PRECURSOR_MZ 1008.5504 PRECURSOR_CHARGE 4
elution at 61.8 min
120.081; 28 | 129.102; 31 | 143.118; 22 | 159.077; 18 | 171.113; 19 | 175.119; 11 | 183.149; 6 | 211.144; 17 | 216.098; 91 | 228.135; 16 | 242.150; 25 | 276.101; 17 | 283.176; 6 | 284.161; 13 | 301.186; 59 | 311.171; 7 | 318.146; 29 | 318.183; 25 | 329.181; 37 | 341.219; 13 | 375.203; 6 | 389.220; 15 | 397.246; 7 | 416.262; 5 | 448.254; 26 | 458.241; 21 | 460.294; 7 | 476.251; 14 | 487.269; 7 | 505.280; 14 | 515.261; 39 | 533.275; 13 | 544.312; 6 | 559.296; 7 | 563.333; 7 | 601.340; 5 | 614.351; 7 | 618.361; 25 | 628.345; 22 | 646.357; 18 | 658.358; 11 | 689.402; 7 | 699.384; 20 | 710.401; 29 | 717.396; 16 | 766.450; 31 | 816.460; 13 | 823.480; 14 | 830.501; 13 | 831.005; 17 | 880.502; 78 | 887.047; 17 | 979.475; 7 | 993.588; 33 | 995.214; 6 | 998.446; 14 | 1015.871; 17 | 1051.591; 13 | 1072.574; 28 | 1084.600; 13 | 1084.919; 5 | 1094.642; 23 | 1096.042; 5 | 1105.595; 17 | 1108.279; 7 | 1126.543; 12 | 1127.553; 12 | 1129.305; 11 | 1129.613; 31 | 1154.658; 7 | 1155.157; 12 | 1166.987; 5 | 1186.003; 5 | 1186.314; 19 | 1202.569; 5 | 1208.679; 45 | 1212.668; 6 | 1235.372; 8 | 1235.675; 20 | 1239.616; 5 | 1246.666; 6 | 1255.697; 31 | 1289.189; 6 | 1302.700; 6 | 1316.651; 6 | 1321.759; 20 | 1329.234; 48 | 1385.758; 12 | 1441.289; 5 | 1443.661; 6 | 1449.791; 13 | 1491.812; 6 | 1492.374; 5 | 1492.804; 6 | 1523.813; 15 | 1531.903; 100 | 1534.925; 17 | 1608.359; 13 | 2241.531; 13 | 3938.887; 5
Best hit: TGGLFGLAVGLM[+15.9949]QLFSDYKEDLKPLLNTLGLFFQIR
How sure: 0.99
Alternatives: -
PTMs: oxidation on M12
Elemental formula: C189H296N44O51S
Mass error: +2.1 ppm
Species: Homo sapiens
Measured neutral mass: 4030.172 Da
Residues the ladder does not order: T1-G2, G10-L11, S16-D17, Y18-D21, P24-L25, Q34-I35
Ions assigned: 120.08 immonium F | 143.12 internal-GL-CO | 159.08 b2 | 171.11 internal-GL | 175.12 y1 | 183.15 internal-PL-CO | 211.14 internal-PL | 216.10 b3 | 228.14 internal-LN | 242.15 internal-QL | 276.10 internal-M[+15.9949]Q | 301.19 a4 | 311.17 b4-H2O | 318.15 internal-GLM[+15.9949] | 318.18 internal-GLF | 329.18 b4 | 341.22 internal-LLN | 375.20 internal-GGLF | 389.22 internal-QLF | 416.26 y3 | 448.25 a5 | 458.24 b5-H2O | 476.25 b5 | 505.28 a6 | 515.26 b6-H2O | 533.28 b6 | 563.33 y4 | 618.36 a7 | 628.35 b7-H2O | 646.36 b7 | 689.40 a8 | 699.38 b8-H2O | 710.40 y5 | 717.40 b8 | 766.45 y13^2+ | 816.46 b9 | 823.48 y6 | 830.50 y14^2+ | 831.01 y14^2+ isotope | 880.50 y7 | 887.05 y15^2+ | 993.59 y8 | 1015.87 y25^3+ | 1072.57 y27^3+ | 1094.64 y9 | 1105.60 y28^3+ | 1154.66 y19^2+ | 1155.16 y19^2+ isotope | 1166.99 y30^3+ | 1186.00 y31^3+ | 1208.68 y10 | 1246.67 y21-H2O^2+ | 1255.70 y21^2+ | 1321.76 y11 | 1329.23 y22^2+ | 1385.76 y23^2+ | 1441.29 y24-NH3^2+ | 1449.79 y24^2+ | 1531.90 y13 | 1608.36 y27^2+

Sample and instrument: Sampled organism(s): Homo sapiens. Digestion enzyme: trypsin. Acquired with HCD fragmentation.